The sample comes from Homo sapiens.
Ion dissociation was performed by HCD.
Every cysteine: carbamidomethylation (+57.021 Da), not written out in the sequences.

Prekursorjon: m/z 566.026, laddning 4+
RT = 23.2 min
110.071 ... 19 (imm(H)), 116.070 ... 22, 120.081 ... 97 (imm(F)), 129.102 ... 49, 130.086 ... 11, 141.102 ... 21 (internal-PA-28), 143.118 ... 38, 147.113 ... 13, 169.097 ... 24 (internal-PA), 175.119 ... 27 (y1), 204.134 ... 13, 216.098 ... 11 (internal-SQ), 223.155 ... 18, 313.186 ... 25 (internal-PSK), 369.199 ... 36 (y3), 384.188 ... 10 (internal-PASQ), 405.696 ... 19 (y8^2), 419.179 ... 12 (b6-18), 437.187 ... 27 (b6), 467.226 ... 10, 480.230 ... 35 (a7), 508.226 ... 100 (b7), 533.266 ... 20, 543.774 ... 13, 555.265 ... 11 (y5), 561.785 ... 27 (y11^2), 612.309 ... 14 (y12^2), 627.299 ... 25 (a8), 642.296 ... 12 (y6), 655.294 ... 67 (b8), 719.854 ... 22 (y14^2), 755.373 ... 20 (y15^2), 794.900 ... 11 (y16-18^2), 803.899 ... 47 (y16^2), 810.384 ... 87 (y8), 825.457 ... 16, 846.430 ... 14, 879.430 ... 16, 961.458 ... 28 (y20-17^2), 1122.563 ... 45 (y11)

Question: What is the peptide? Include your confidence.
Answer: HGAGGGAFPASQTPSKPASADGHR (confidence 99%)

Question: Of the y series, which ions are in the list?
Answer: y1, y3, y5, y6, y8, y11, y12, y14, y15 and y16.

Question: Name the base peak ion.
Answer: m/z 508.226: b7, the first 7 residues (HGAGGGA), charge 1+.

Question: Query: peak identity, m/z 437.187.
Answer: The identity of the m/z 437.187 peak is b6: the first 6 residues (HGAGGG), charge 1+.